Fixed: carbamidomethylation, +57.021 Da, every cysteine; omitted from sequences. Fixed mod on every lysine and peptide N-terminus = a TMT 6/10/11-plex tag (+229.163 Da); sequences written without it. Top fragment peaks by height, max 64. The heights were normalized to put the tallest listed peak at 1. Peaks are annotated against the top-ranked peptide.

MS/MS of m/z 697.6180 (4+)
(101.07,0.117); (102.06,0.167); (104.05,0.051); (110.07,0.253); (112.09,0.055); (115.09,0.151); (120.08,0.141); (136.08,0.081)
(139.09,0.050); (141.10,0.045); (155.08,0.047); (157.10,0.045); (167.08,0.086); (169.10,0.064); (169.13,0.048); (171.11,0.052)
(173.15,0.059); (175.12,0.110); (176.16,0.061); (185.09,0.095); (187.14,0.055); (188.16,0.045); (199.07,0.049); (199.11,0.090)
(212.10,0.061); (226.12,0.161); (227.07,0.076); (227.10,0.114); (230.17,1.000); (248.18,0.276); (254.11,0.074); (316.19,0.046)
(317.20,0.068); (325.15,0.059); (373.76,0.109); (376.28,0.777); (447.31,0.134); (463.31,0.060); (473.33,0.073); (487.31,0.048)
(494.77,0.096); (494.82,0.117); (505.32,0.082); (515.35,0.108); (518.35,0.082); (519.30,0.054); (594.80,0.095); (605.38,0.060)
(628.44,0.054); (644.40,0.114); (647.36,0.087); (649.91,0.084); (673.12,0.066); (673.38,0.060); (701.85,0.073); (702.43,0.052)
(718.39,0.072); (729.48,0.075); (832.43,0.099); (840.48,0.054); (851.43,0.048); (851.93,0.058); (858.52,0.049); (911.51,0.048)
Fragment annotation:
y1+: 376.28
y4++: 373.76
y6++: 494.82
y9++: 644.40
b1+: 317.20
b3+: 519.30
b4+: 647.36
b5+: 718.39
b6+: 832.43
b7++: 494.77
y2-NH3+: 515.35
y3-NH3+: 628.44
y4-NH3+: 729.48
y5-NH3+: 858.52
b9-H3PO4++: 594.80
b11-H3PO4++: 701.85
b14-H3PO4++: 851.43
prec-H3PO4++++: 673.12
imm(Q): 101.07
imm(E): 102.06
imm(M): 104.05
imm(R-NH3): 112.09
cleaved tag: 230.17
prec-H3PO4++++ isotope: 673.38
b14-H3PO4++ isotope: 851.93
Peptide call: STTQANRMS[Phospho]VDAVEIETLRK (near certain)
Mods: phosphorylation on S9; Molecular formula: C108[13C]8H202N31[15N]2O41PS; Theoretical neutral mass: 2786.4403 Da; Intensity explained: 53%; Measured neutral mass: 2786.443 Da

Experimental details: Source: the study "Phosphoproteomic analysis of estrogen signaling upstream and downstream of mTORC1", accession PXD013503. Sample species: Homo sapiens. Conditions of this sample: strain: MCF-7; material: cells; mixed conditions: estrogen; estrogen plus rapamycin. The data come from Q Exactive.